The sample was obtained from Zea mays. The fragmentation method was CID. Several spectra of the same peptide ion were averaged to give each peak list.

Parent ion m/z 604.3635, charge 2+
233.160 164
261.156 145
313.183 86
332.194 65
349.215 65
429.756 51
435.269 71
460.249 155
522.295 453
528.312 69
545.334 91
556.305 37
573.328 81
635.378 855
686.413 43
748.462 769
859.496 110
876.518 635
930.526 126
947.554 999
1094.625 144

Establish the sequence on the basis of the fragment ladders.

The 2+ precursor ion, m/z 604.3635, has neutral mass 1206.712 Da.

y-ion series, C-terminus onward, starting at 19.018 (water plus a proton):
y ion 435.269: +416.251 = a stretch that the mass alone does not identify
y ion 522.295: +87.026 = S
y ion 635.378: +113.083 = L/I
y ion 748.462: +113.084 = L/I
y ion 876.518: +128.056 = Q
y ion 947.554: +71.036 = A
y ion 1094.625: +147.071 = F
Last y -> MH+ (whole peptide): 113.09 = L/I

b series | from N-terminus | start H+ (1.007):
b2 261.156: +260.149 = a gap consistent with F + L/I
b3 332.194: +71.038 = A
b4 460.249: +128.055 = Q
b5 573.328: +113.079 = L/I
b6 686.413: +113.085 = L/I

What the steps support is LFAQLLS<gap 416.251>; they leave the rest open. L stands for leucine or isoleucine, which have the same mass.

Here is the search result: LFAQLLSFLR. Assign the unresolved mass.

416.251: FLR, 416.254 by calculation
Peptide mass: 1206.712 Da (calculated).

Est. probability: 0.99
Fragment annotation: {"435.269": "y3", "522.295": "y4", "635.378": "y5", "748.462": "y6", "876.518": "y7", "947.554": "y8", "1094.625": "y9", "261.156": "b2", "332.194": "b3", "460.249": "b4", "573.328": "b5", "686.413": "b6", "859.496": "y7-NH3", "429.756": "y7-H2O²⁺", "930.526": "y8-NH3", "556.305": "b5-NH3", "233.160": "a2", "545.334": "a5", "313.183": "int(AQL)"}